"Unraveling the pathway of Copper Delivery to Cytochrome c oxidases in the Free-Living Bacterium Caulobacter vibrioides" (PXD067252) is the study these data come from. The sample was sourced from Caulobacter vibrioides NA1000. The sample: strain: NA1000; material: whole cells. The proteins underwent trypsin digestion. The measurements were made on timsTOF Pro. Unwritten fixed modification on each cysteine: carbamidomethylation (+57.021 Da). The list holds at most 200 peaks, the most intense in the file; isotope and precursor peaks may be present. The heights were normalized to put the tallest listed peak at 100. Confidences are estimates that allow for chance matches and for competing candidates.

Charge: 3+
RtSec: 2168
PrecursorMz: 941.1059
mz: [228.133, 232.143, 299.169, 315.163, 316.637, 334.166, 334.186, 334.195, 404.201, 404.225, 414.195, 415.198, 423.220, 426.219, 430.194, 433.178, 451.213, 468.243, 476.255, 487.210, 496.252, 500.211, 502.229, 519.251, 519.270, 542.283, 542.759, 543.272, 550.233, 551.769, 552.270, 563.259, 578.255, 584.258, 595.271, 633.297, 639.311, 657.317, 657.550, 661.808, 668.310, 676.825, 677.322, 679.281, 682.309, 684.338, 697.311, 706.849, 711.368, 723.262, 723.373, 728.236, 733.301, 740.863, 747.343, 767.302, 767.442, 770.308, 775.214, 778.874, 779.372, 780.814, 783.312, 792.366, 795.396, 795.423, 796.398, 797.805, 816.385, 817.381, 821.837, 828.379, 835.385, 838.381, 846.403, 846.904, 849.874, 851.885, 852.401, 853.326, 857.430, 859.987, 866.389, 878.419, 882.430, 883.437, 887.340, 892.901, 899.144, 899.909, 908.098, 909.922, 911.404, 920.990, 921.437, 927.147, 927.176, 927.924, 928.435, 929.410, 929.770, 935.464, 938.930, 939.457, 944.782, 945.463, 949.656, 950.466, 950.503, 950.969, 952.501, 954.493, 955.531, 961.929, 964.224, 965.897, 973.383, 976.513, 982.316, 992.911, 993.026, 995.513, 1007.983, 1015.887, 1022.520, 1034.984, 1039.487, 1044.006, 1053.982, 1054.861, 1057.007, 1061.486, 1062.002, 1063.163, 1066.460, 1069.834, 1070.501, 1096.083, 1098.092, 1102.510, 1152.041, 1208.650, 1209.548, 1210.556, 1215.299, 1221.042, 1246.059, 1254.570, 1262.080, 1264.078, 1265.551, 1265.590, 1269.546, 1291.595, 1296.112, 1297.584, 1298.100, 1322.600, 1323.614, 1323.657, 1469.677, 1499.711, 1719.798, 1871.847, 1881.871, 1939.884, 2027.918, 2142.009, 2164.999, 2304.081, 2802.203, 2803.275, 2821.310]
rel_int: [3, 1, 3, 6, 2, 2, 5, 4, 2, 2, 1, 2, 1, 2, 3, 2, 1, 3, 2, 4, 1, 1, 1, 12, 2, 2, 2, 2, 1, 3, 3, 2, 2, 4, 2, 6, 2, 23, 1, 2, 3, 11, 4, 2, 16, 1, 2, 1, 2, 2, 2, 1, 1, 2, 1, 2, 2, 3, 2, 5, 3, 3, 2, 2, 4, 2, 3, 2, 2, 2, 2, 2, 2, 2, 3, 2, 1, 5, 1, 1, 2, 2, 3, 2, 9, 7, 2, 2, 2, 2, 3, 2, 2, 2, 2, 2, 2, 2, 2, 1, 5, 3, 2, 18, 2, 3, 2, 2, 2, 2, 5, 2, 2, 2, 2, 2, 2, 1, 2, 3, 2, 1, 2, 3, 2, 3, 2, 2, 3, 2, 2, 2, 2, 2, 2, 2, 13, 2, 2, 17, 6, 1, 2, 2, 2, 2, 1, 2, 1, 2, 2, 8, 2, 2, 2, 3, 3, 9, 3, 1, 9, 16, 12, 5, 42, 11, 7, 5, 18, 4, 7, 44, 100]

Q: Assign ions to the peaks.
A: y2 +GR 232.14, y4 +AT 404.23, y5 +N[Deamidated] 519.25, y6 +Y 682.31, y7 +L 795.40, y8 +S 882.43, y9 +G 939.46, y10 +Y 1102.51, y10(2+) 551.77, y11 +Y 1265.59, y11(2+) 633.30, y12 +G 1322.60, y12(2+) 661.81, y13 +F 1469.68, y14(2+) +N 792.37, y16(2+) +SN 892.90, y17 +S 1871.85, y20 +PPV 2165.00, y23(2+) +DKD 1262.08, y24(2+) +A 1297.58, b2 +NI 228.13, b3 +A 299.17, b4 +D 414.20, b5 +K 542.28, b6 +D 657.32, b8(2+) +PP 426.22, b9 +V 950.50, b10(2+) +S 519.27, b13(2+) +SNN 676.83, b14 +F 1499.71, b15(2+) +G 778.87, b16 +Y 1719.80, b18 +YG 1939.88, b20(2+) +SL 1070.50, b21(2+) +Y 1152.04, b22(2+) +N[Deamidated] 1209.55, y5-NH3 502.23, y9-H2O 921.44, y10-H2O(2+) 542.76, b6-H2O 639.31, b13-NH3(2+) 668.31, b16-NH3(2+) 851.89, b18-NH3(2+) 961.93, b20-H2O(2+) 1061.49, b20-NH3(2+) 1062.00, precursor 2821.31, internal-ADKD 430.19, internal-PPVSS 468.24, y10(2+) 13C 552.27, b13(2+) 13C 677.32, b15(2+) 13C 779.37, y7 13C 796.40, y8 13C 883.44, y12 13C 1323.61

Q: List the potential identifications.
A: NIADKDPPVSSNNFGYYGSLYN[Deamidated]ATGR (prob. 0.98)

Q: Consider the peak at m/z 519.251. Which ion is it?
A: What appears at m/z 519.251 is y5, namely the last 5 residues (NATGR), charge 1+.

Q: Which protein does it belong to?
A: TonB-dependent outer membrane receptor (CCNA_01034, A0A0H3C8G9), residues 1059 to 1084.

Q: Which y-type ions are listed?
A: y2, y4, y5, y6, y7, y8, y9, y10, y11, y12, y13, y14, y16, y17, y20, y23 and y24.

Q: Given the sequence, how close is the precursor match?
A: Error -1.1 ppm vs. calculated m/z 941.1070.